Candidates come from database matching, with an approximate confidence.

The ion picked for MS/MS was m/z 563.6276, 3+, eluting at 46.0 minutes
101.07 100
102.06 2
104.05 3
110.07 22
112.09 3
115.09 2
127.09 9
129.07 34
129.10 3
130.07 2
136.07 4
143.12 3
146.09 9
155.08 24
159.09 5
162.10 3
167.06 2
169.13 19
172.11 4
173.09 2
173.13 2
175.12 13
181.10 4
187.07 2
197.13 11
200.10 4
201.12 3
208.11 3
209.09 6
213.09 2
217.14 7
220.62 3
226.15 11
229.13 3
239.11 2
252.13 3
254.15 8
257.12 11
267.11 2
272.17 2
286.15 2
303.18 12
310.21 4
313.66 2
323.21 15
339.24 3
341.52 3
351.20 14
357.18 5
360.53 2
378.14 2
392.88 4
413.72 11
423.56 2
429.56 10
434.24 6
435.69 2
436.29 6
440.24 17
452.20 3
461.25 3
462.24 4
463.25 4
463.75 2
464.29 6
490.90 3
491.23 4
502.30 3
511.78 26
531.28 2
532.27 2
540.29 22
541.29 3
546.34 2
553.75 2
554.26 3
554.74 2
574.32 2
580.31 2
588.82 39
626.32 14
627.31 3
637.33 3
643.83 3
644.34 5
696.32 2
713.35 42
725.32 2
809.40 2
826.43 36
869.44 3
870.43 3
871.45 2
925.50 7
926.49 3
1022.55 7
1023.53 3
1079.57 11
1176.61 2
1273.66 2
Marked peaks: no assignments
Peptide call: none found

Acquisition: Peptides were generated by digestion with trypsin. Fragmentation was carried out by HCD, with Q Exactive HF as the instrument.